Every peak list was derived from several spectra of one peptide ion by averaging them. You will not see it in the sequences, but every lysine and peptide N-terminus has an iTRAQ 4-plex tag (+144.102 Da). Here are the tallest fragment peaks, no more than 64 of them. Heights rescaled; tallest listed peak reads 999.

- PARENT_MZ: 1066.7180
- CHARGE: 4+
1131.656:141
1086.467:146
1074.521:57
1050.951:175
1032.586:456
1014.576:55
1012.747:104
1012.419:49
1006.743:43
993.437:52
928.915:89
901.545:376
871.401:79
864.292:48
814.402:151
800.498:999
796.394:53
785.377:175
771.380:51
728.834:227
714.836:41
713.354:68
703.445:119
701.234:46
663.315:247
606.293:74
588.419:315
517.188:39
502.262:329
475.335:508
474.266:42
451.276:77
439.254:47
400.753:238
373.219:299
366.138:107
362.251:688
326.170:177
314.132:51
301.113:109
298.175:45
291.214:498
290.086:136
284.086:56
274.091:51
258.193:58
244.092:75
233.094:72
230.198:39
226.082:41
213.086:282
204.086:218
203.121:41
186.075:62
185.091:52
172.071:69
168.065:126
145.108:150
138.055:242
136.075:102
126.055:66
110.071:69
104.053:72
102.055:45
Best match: IDEPNTPYHNMIGDDEDAYSDS[+79.9663]EGNEVMTPDILAK - weak, 50% or IDEPNTPYHNMIGDDEDAYS[+79.9663]DSEGNEVMTPDILAK - very weak, 35% or IDEPNTPYHNMIGDDEDAY[+79.9663]SDSEGNEVMTPDILAK - very weak, 15%
Too few site-determining ions to place the modification firmly.
Protein match: Protein phosphatase inhibitor 2 (Ppp1r2, Q9DCL8)
Residues: 69-103
Interpreted peaks under the best match: [(102.055, "immonium E"), (104.053, "immonium M"), (110.071, "immonium H"), (136.075, "immonium Y"), (145.108, "intact tag"), (172.071, "internal-GN"), (185.091, "internal-PD-28"), (213.086, "internal-PD"), (226.082, "internal-NE-18"), (230.198, "a1"), (233.094, "internal-MT"), (244.092, "internal-NE"), (258.193, "b1"), (291.214, "y1"), (301.113, "internal-EGN"), (314.132, "internal-TPD"), (326.170, "internal-PDI"), (362.251, "y2"), (373.219, "b2"), (400.753, "y6^2"), (439.254, "internal-PDIL"), (451.276, "y7^2"), (474.266, "a3"), (475.335, "y3"), (502.262, "b3"), (588.419, "y4"), (606.293, "b9^2"), (663.315, "b10^2"), (703.445, "y5"), (713.354, "b5"), (728.834, "b11^2"), (785.377, "b12^2"), (796.394, "b6-18"), (800.498, "y6"), (814.402, "b6"), (871.401, "b14^2"), (901.545, "y7"), (928.915, "b15^2"), (993.437, "b16^2"), (1014.576, "y8-18"), (1032.586, "y8"), (1050.951, "b17^2"), (1074.521, "b8"), (1086.467, "b18^2"), (1131.656, "y9")]

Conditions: This one is from Mus musculus. The fragmentation method was HCD.